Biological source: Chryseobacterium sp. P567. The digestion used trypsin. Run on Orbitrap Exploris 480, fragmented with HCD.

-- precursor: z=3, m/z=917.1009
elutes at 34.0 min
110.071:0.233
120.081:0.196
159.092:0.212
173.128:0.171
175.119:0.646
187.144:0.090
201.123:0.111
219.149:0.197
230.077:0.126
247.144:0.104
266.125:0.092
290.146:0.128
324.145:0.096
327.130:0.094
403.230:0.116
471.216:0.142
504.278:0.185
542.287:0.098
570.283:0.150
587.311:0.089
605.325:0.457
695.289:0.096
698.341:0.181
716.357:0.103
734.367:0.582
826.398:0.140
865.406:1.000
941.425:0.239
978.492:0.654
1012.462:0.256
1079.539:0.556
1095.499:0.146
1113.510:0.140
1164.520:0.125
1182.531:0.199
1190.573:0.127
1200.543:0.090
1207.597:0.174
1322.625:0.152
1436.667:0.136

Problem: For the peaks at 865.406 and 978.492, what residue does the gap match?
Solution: The match is leucine or isoleucine (L/I): gap 113.086, residue mass 113.084.

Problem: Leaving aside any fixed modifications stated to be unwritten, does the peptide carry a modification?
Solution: The answer is no.

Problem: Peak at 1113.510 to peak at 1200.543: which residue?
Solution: Between the peaks lies a gap of 87.033, matching serine (S), for which the residue mass is 87.032.

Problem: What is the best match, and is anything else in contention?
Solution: VFWHQQDATSLNDQTLMETTLDR
Probability: 99%

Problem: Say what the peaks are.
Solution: 110.071 = imm(H), 120.081 = imm(F), 159.092 = imm(W), 173.128 = internal SL-CO, 175.119 = y1, 201.123 = internal SL, 219.149 = a2, 230.077 = internal ND, 247.144 = b2, 266.125 = internal HQ, 290.146 = y2, 324.145 = internal WH, 403.230 = y3, 471.216 = b7++, 504.278 = y4, 542.287 = a4, 570.283 = b4, 587.311 = y5-H2O, 605.325 = y5, 698.341 = b5, 716.357 = y6-H2O, 734.367 = y6, 826.398 = b6, 865.406 = y7, 941.425 = b7, 978.492 = y8, 1012.462 = b8, 1079.539 = y9, 1095.499 = b9-H2O, 1113.510 = b9, 1182.531 = b10-H2O, 1190.573 = y10-NH3, 1200.543 = b10, 1207.597 = y10, 1322.625 = y11, 1436.667 = y12

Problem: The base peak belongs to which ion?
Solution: The ion y7 gives the peak at m/z 865.406; it corresponds to the last 7 residues (METTLDR), charge 1+.

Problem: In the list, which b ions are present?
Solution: b2, b4, b5, b6, b7, b8, b9 and b10.

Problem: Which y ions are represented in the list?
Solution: y1, y2, y3, y4, y5, y6, y7, y8, y9, y10, y11 and y12.

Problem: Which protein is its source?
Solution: Biopolymer transporter ExbD (EU348_01925, A0A411DI18, Chryseobacterium indologenes), residues 89 to 111.